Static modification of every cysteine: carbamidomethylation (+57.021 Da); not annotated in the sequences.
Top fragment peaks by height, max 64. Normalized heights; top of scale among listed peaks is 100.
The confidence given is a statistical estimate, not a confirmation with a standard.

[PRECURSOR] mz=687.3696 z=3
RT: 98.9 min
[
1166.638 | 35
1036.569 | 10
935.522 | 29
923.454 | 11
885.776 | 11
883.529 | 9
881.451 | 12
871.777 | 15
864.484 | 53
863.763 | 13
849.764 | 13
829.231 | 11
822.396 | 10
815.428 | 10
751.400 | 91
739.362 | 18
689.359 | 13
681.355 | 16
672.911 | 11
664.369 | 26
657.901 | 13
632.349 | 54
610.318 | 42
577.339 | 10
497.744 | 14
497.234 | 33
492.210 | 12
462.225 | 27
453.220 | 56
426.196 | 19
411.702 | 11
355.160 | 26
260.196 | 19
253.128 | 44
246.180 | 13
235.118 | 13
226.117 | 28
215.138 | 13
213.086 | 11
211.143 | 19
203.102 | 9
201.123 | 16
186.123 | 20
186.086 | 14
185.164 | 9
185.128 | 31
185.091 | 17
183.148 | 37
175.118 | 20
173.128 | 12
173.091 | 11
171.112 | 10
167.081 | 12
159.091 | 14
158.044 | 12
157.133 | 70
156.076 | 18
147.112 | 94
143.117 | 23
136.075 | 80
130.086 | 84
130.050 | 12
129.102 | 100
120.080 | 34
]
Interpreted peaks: {"129.102": "y1-H2O", "147.112": "y1", "751.400": "y7", "130.086": "y1-NH3", "157.133": "a2", "864.484": "y8", "610.318": "b6", "497.234": "internal PQEAA", "185.128": "b2", "935.522": "y9", "664.369": "y6", "355.160": "internal PQE", "260.196": "y2", "426.196": "internal PQEA", "681.355": "b7", "881.451": "y17-NH3 2+", "1036.569": "y10", "577.339": "y5"}
Sequence: ALPQEAAIETTAISSSMVIK, probability 0.99
Modified residues: none
Chemical formula: C89H154N22O31S
Calculated monoisotopic mass: 2059.0871 Da
Share of listed intensity explained: 46%
Bonds covered: 11 of 19
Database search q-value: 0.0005
Neutral mass: 2059.087 Da
Residues whose order the peaks leave open: A1-L2, P3-A6, I8-T10, S16-V18

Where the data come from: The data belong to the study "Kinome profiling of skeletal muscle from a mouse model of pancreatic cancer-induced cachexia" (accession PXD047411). In terms of species, the sample is from Mus musculus. Proteolysis was carried out with trypsin. Instrument = Q Exactive HF; fragmentation = HCD.